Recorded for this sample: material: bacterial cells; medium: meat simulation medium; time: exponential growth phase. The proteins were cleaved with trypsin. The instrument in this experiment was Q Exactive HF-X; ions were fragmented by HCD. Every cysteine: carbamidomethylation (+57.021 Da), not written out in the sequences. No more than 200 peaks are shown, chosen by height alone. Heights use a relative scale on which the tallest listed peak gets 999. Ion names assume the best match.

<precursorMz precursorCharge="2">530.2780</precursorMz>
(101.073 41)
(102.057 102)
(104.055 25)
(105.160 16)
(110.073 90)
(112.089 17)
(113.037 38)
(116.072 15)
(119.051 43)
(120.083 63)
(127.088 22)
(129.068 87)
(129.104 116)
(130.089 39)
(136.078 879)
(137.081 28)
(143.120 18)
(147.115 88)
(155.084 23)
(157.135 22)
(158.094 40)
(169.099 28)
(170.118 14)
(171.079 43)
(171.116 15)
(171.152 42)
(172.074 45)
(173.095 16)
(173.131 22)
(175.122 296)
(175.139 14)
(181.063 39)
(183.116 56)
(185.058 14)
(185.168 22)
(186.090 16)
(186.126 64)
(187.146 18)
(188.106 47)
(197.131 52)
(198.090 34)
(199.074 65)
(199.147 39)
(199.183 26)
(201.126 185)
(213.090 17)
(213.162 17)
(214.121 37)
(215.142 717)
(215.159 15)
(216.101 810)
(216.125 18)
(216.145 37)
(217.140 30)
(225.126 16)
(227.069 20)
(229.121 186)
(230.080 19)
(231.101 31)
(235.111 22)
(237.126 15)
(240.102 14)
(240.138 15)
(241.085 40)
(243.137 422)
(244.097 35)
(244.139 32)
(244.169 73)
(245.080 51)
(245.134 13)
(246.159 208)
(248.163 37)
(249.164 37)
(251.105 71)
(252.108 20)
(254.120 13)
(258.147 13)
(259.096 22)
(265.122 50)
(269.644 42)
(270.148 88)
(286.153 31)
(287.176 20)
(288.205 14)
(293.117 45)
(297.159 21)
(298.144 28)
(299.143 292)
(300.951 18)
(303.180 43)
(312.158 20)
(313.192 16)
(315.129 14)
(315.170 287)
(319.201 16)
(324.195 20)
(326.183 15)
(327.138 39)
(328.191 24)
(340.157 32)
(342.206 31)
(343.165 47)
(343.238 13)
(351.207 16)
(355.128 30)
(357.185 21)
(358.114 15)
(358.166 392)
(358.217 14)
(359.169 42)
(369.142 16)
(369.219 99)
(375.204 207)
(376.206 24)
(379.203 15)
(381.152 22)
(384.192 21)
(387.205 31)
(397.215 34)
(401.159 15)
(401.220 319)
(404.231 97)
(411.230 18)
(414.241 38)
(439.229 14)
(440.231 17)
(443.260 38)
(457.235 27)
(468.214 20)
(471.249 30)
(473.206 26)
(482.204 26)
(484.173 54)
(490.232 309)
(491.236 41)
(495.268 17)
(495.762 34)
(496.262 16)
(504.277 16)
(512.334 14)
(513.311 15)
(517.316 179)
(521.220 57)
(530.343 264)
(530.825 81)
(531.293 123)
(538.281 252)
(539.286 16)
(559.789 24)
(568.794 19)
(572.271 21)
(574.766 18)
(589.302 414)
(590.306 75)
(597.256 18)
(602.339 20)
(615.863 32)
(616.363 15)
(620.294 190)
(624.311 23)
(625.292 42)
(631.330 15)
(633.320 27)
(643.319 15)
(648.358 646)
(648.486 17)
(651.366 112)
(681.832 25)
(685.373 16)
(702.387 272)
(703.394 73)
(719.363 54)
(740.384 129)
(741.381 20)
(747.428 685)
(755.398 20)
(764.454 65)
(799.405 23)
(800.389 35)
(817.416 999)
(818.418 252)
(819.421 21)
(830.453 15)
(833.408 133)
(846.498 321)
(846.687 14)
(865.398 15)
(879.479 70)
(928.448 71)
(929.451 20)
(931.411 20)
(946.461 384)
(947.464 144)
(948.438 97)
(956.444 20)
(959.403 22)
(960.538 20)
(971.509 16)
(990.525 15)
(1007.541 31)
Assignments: {"175.122": "y(1)", "246.159": "y(2)", "375.204": "y(3)", "490.232": "y(4)", "589.302": "y(5)", "702.387": "y(6)", "817.416": "y(7)", "946.461": "y(8)", "243.137": "b(2)", "358.166": "b(3)", "471.249": "b(4)", "158.094": "y(1)-NH3", "473.206": "y(4)-NH3", "572.271": "y(5)-NH3", "286.153": "y(5)-H2O++", "799.405": "y(7)-H2O", "800.389": "y(7)-NH3", "928.448": "y(8)-H2O", "225.126": "b(2)-H2O", "340.157": "b(3)-H2O", "215.142": "a(2)", "328.191": "int(DLV)", "457.235": "int(EDLV)", "102.057": "immonium E", "112.089": "immonium R-NH3", "244.139": "b(2) iso1", "359.169": "b(3) iso1", "376.206": "y(3) iso1", "491.236": "y(4) iso1", "590.306": "y(5) iso1", "703.394": "y(6) iso1", "818.418": "y(7) iso1", "819.421": "y(7) iso2", "929.451": "y(8)-H2O iso1", "947.464": "y(8) iso1"}
Candidate: IEDLVDEAR (99%)
Modifications: none; Monoisotopic mass: 1058.5244 Da; Backbone bonds with an ion: 8 of 8; Protein: TIGR00282 family metallophosphoesterase (RAK27_06455, A0AAW9JUN1); Location: 132-140; Species: Carnobacterium maltaromaticum; Precursor neutral mass: 1058.541 Da; Residues whose order the peaks leave open: none
Probable co-eluting peptide: YYEEQDLIHPER (3+), giving b(2) 327.138, y(3) 401.220, y(4) 538.281, y(5) 651.366, y(6) 764.454, y(7) 879.479, y(8) 1007.541